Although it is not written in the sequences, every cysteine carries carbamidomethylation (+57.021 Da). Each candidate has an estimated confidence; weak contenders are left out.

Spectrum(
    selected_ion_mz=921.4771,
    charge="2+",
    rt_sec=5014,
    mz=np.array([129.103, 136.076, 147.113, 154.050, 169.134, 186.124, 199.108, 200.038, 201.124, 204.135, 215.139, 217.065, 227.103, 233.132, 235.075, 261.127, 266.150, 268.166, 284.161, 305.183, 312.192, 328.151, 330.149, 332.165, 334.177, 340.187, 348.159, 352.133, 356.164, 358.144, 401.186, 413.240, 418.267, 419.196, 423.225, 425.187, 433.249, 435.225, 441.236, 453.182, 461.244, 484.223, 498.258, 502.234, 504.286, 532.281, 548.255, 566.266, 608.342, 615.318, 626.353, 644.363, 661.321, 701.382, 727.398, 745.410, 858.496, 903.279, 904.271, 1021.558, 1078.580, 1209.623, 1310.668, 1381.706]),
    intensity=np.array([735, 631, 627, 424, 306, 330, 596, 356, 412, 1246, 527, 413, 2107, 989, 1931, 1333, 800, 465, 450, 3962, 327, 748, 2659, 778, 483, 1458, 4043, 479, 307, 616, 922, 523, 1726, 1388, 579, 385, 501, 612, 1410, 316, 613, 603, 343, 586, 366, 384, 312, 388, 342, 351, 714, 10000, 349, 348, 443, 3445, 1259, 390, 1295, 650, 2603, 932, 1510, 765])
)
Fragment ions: 644.363 y6; 348.159 b3; 305.183 y3; 745.410 y7; 330.149 b3-H2O; 1078.580 y10; 227.103 int PE; 235.075 int SM(+15.99); 418.267 y4; 1310.668 y12; 340.187 int PEI; 441.236 int ITPE; 419.196 int SM(+15.99)LA; 261.127 int M(+15.99)L; 858.496 y8; 204.135 y2; 233.132 int M(+15.99)L-CO; 1209.623 y11; 332.165 int M(+15.99)LA; 1381.706 y13; 328.151 int TPE; 129.103 y1-H2O; 626.353 y6-H2O; 1021.558 y9; 136.076 immonium Y; 147.113 y1; 461.244 b4; 435.225 int GYIT; 199.108 int TP; 215.139 int IT; 433.249 a4; 334.177 int GYI; 352.133 int MGY; 284.161 b3-CH4SO; 727.398 y7-H2O; 217.065 int SM(+15.99)-H2O; 201.124 b2; 532.281 b5; 504.286 a5; 615.318 b6-H2O; 498.258 int PEITG; 186.124 y2-H2O; 312.192 int ITP; 453.182 int TMGY
Possible sequences:
1. ISM(+15.99)LATMGYITPEITGK - 99%
PTMs: oxidation on M3 | Monoisotopic mass: 1840.9315 Da | Mass error: +4.4 ppm

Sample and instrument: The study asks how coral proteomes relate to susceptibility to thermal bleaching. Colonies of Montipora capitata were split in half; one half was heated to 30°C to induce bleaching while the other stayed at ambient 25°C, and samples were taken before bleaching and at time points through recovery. Recorded for this sample: organism: Montipora capitata; material: coral tissue and skeletal matrix. Enzyme: trypsin. Instrument: Q Exactive (fragmentation by HCD).